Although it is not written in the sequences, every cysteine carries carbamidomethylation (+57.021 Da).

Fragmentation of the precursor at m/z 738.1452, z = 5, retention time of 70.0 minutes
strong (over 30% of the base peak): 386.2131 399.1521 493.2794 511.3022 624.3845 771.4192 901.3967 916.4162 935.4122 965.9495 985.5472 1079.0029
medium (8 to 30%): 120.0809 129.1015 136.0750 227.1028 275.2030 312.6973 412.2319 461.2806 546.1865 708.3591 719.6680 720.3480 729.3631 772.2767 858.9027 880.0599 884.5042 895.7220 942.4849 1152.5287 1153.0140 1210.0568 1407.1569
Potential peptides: {"RPASVIM[Oxidation]ITPGEDM[Oxidation]PEVDGEDSEEKFEEVYKK": 0.90}
Mods: oxidation on M7 and oxidation on M14; Calculated monoisotopic mass: 3685.7015 Da; Matched intensity: 83%; Backbone bonds with an ion: 14 of 31; Protein match: 60S ribosomal protein L7a, putative (TGME49_313560, A0A125YHF9); Position in protein: 130-161; Organism: Toxoplasma gondii; Measured neutral mass: 3685.690 Da
Peak labels:
| m/z | ion |
|---|---|
| 942.4849 | y7 |
| 708.3591 | y11^2+ |
| 858.9027 | y14^2+ |
| 916.4162 | y15^2+ |
| 965.9495 | y16^2+ |
| 719.6680 | y18^3+ |
| 1152.5287 | y19^2+ |
| 901.3967 | y23^3+ |
| 412.2319 | b4 |
| 511.3022 | b5 |
| 624.3845 | b6 |
| 312.6973 | b6^2+ |
| 771.4192 | b7 |
| 386.2131 | b7^2+ |
| 884.5042 | b8 |
| 985.5472 | b9 |
| 493.2794 | b9^2+ |
| 1079.0029 | b20^2+ |
| 129.1015 | y1-18 |
| 227.1028 | internal-PE |
| 399.1521 | internal-PGED |
| 546.1865 | internal-PGEDM[Oxidation] |
| 120.0809 | imm. F |
| 136.0750 | imm. Y |

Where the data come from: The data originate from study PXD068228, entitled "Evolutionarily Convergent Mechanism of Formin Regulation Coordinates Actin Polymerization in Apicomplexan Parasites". The biological source of the sample is Toxoplasma gondii ME49. The sample: strain: ME49; extract: in-gel tryptic digest. Protein cleavage by trypsin. Data acquired on Orbitrap Eclipse.